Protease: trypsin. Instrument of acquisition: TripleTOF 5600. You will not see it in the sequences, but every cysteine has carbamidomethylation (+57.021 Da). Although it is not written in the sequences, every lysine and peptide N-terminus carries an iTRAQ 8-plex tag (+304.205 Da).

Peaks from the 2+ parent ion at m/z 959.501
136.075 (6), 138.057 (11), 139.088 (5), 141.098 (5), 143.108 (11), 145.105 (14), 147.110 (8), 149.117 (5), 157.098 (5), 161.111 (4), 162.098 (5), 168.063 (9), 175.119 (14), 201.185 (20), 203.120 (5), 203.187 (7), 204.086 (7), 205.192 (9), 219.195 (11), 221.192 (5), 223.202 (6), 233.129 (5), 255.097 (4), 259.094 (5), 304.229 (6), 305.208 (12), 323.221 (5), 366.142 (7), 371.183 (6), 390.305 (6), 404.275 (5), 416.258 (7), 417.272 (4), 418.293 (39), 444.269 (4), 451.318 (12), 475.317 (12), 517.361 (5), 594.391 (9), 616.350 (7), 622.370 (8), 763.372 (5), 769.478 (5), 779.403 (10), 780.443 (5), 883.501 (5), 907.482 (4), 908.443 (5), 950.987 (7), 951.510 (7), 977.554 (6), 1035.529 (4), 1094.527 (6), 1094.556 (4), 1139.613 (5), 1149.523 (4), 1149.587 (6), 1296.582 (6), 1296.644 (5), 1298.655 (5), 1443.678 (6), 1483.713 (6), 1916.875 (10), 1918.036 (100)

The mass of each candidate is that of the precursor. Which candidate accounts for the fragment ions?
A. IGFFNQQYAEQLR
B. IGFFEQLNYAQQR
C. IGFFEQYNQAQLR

A = IGFFNQQYAEQLR.

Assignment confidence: 0.99
Matched peaks: immonium Y (136.075) | y1 (175.119) | a1 (390.305) | y3 (416.258) | b1 (418.293) | b2 (475.317) | a3 (594.391) | y5 (616.350) | y6 (779.403) | b5 (883.501) | prec-NH3(2+) (950.987) | y8 (1035.529) | b7 (1139.613) | y9 (1149.587) | y10 (1296.644) | y11 (1443.678) | y12-NH3 (1483.713)